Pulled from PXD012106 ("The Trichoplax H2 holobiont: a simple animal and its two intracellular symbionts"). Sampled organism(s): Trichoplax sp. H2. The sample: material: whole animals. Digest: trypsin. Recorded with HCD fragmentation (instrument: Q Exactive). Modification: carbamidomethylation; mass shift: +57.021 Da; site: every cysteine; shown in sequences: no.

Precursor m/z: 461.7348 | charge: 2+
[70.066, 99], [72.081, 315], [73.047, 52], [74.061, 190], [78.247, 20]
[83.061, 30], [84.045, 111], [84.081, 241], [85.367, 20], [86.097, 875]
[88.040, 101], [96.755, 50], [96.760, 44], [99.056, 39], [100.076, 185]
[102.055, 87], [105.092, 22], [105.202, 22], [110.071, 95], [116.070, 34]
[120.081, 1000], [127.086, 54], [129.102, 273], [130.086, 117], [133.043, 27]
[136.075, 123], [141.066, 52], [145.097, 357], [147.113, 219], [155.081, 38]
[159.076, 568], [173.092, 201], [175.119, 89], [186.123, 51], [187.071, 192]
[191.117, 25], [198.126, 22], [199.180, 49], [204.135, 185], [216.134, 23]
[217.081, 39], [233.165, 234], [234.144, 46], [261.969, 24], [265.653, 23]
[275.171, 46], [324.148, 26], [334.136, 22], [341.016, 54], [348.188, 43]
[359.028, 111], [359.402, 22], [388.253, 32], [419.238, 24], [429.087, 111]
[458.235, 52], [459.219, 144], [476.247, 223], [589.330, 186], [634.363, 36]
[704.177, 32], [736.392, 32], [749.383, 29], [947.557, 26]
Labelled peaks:
| m/z | ion |
|---|---|
| 147.113 | y1 +K |
| 234.144 | y2 +S |
| 348.188 | y3 +N |
| 476.247 | y4 +Q |
| 589.330 | y5 +I |
| 736.392 | y6 +F |
| 187.071 | b2 +DA |
| 334.136 | b3 +F |
| 129.102 | y1-H2O |
| 130.086 | y1-NH3 |
| 216.134 | y2-H2O |
| 458.235 | y4-H2O |
| 459.219 | y4-NH3 |
| 88.040 | a1 |
| 159.076 | a2 |
| 84.045 | imm(Q-NH3) |
| 84.081 | imm(K-NH3) |
| 86.097 | imm(L/I) |
| 120.081 | imm(F) |
Potential peptides:
#1 DAFIQNSK (confidence 99%)
Calculated mass: 921.4556 Da
Precursor error: -0.6 ppm
Bond coverage: 6 of 7
Protein: V-type proton ATPase subunit H (TRIADDRAFT_36227, B3S152)
Precursor neutral mass: 921.455 Da
Apparently also in the isolation window: ATDVM[Oxidation]IAGK (2+, m/z 461.24): b2 173.092, y2 204.135, y3 275.171, y4 388.253, y6 634.363, y7 749.383